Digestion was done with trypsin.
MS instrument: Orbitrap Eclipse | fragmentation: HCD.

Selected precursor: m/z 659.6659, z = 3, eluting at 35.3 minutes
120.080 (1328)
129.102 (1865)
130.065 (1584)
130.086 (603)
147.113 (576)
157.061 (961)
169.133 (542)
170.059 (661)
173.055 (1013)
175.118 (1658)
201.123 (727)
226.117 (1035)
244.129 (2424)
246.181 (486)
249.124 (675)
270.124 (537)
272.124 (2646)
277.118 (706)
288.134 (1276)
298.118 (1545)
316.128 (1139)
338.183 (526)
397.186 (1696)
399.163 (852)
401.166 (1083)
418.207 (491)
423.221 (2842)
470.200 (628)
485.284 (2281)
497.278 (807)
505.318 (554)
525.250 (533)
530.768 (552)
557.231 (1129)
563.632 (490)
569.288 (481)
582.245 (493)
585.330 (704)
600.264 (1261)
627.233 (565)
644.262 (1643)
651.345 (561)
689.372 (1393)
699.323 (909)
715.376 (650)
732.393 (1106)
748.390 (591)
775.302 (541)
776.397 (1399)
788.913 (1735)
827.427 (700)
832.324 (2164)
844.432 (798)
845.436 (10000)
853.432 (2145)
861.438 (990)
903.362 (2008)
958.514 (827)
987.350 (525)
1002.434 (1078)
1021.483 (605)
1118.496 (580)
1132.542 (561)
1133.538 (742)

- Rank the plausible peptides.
  DGVEFEVDKIPGGHGGHVK (99%)

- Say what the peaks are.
  845.436 -> y9, 423.221 -> y9++, 272.124 -> b3, 244.129 -> a3, 853.432 -> y16++, 129.102 -> y1-H2O, 788.913 -> y15++, 120.080 -> immonium F, 401.166 -> b4, 1002.434 -> b9-NH3, 173.055 -> b2, 958.514 -> y10, 497.278 -> y5, 844.432 -> y16-H2O++, 1133.538 -> b10 M+1, 277.118 -> internal EF, 249.124 -> internal EF-CO, 715.376 -> y14++, 130.086 -> y1-NH3, 748.390 -> y8, 147.113 -> y1, 1132.542 -> b10, 246.181 -> y2, 569.288 -> y16+++